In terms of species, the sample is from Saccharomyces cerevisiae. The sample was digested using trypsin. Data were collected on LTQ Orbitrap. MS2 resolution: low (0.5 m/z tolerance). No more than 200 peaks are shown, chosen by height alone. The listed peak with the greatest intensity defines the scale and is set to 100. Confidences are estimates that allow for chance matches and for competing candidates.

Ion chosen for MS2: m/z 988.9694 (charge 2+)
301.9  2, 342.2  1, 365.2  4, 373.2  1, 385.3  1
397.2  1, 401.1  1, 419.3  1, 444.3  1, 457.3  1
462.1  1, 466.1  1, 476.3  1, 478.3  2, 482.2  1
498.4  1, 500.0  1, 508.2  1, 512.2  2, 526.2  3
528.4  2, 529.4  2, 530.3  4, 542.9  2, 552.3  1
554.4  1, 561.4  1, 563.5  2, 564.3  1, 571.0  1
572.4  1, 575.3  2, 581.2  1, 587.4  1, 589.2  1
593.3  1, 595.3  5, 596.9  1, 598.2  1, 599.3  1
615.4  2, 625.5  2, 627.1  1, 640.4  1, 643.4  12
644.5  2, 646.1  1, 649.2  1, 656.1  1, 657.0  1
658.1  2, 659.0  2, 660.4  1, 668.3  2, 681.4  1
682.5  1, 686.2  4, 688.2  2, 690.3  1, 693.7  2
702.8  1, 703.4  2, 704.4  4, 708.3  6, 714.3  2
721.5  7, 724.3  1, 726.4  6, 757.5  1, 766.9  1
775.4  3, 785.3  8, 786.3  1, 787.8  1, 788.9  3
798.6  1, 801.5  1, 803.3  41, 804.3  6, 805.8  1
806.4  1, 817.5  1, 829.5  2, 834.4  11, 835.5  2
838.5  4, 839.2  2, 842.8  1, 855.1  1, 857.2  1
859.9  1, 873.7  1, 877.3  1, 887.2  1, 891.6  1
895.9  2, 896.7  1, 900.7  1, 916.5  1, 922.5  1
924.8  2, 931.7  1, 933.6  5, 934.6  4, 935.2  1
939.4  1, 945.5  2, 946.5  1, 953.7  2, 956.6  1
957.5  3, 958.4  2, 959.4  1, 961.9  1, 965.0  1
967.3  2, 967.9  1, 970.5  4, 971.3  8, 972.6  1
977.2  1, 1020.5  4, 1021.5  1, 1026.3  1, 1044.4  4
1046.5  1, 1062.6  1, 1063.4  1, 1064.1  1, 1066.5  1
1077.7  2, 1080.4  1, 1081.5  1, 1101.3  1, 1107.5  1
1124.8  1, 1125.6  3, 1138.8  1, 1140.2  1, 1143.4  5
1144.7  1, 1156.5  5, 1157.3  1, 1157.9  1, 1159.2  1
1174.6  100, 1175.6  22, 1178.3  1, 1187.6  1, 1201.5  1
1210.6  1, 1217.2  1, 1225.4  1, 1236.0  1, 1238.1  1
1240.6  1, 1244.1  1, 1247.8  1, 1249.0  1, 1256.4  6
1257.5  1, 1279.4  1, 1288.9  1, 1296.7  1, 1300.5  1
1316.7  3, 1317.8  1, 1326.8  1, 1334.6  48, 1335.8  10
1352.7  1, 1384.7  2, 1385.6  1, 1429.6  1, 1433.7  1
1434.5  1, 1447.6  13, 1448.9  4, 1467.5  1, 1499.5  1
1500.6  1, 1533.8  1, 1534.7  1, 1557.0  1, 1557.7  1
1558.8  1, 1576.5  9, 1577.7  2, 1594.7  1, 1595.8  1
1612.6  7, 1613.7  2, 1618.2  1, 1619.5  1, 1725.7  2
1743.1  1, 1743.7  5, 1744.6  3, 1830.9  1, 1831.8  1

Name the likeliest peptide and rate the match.
DADVELC(cam)PGSVIQDLMSK
Assignment confidence: confident, 99%
Not ruled out: none in contention

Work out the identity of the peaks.
1174.6 is y11, 1334.6 is y12, 803.3 is b7, 1175.6 is y11 13C, 1447.6 is y13, 643.4 is b6, 834.4 is y7, 1335.8 is y12 13C, 1576.5 is y14, 785.3 is b7-H2O, 721.5 is y6, 1612.6 is b15, 1256.4 is b12, 804.3 is b7 13C, 933.6 is y8, 1743.7 is b16, 1156.5 is y11-H2O, 1143.4 is b11, 838.5 is y15++, 1020.5 is y9, 365.2 is y3, 1044.4 is b10, 775.4 is a7, 957.5 is b9, 1125.6 is b11-H2O, 1744.6 is b16 13C, 1316.7 is y12-H2O, 788.9 is y14++, 575.3 is y5-H2O, 829.5 is y15-H2O++, 1077.7 is y10, 1577.7 is y14 13C, 835.5 is y7 13C, 1613.7 is b15 13C, 958.4 is b9 13C, 644.5 is b6 13C, 786.3 is b7-H2O 13C, 1317.8 is y12-H2O 13C, 1021.5 is y9 13C, 1257.5 is b12 13C

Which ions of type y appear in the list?
y3, y6, y7, y8, y9, y10, y11, y12, y13, y14 and y15.

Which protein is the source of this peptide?
Mannan polymerase I complex VAN1 subunit (VAN1, P23642), residues 361 to 378.

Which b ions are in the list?
b6, b7, b9, b10, b11, b12, b15 and b16.

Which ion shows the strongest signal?
m/z 1174.6 represents y11, namely the last 11 residues (PGSVIQDLMSK), charge 1+.